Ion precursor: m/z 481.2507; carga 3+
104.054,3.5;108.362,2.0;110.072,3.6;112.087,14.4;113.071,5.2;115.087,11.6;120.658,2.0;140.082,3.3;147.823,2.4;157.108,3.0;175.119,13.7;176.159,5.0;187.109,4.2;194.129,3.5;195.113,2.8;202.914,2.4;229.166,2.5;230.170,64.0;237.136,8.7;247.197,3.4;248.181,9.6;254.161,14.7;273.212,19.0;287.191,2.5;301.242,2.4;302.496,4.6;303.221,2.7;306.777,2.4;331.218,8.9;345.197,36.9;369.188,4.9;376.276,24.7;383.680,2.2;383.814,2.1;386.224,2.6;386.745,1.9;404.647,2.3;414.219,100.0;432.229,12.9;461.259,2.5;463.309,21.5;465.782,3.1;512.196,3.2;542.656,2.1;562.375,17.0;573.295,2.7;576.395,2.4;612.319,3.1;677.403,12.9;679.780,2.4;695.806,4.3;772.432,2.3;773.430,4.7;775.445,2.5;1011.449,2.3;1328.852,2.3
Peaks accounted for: 376.276 (y1); 463.309 (y2); 562.375 (y3); 677.403 (y4); 465.782 (y6++); 345.197 (b1); 512.196 (b2); 414.219 (b2-H3PO4); 187.109 (int VS); 254.161 (int PR); 369.188 (int PRD); 112.087 (Imm-R-NH3); 230.170 (whole tag)
Putative peptide: [TMT6plex]-DS[Phospho]PRDVSK[TMT6plex] (prob. 0.99)
Mods: a TMT 6/10/11-plex tag on the N-terminus, phosphorylation on S2 and a TMT 6/10/11-plex tag on K8; Theoretical neutral mass: 1440.7380 Da; Error: -5.3 ppm; Share of listed intensity explained: 63%; Protein's organism: Homo sapiens; Observed mass: 1440.730 Da; Order not fixed by the main ion series: P3-R4

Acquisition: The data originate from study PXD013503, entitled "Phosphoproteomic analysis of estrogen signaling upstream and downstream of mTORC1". The sample comes from Homo sapiens. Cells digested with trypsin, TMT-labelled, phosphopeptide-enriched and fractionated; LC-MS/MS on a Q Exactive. Recorded for this sample: strain: MCF-7; material: cells; mixed conditions: estrogen; estrogen plus rapamycin. The experiment used Q Exactive as its mass spectrometer.